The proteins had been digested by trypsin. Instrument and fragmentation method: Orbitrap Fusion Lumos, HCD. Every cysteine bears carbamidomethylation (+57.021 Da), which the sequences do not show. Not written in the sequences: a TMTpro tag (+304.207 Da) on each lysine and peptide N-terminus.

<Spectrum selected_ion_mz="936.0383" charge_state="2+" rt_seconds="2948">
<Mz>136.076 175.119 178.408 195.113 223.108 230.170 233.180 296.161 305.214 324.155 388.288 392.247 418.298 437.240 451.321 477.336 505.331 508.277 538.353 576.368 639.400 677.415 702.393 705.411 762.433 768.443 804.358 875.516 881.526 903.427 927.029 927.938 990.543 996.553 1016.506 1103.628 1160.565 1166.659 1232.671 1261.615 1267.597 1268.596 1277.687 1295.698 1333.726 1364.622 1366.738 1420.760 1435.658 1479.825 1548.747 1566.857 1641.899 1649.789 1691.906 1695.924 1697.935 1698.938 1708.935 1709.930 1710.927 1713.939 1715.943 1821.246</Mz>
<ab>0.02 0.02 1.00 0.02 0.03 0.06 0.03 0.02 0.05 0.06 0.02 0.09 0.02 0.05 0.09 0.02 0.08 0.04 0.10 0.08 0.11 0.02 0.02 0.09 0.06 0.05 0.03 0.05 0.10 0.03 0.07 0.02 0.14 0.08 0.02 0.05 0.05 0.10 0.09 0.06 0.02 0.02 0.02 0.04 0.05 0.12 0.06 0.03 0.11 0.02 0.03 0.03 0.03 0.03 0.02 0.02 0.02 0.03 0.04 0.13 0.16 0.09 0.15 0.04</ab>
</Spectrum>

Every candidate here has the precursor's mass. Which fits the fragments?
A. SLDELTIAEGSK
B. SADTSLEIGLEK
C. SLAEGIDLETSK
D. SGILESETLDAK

SLAEGIDLETSK, choice C.

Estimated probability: 99%
Assignments:
451.321 y1
538.353 y2
639.400 y3
768.443 y4
881.526 y5
996.553 y6
1166.659 y8
1295.698 y9
1366.738 y10
1479.825 y11
392.247 b1
505.331 b2
576.368 b3
705.411 b4
762.433 b5
875.516 b6
990.543 b7
1103.628 b8
1232.671 b9
1333.726 b10
1420.760 b11
1277.687 y9-H2O
477.336 a2
677.415 a4
927.029 prec-H2O++
305.214 tag ion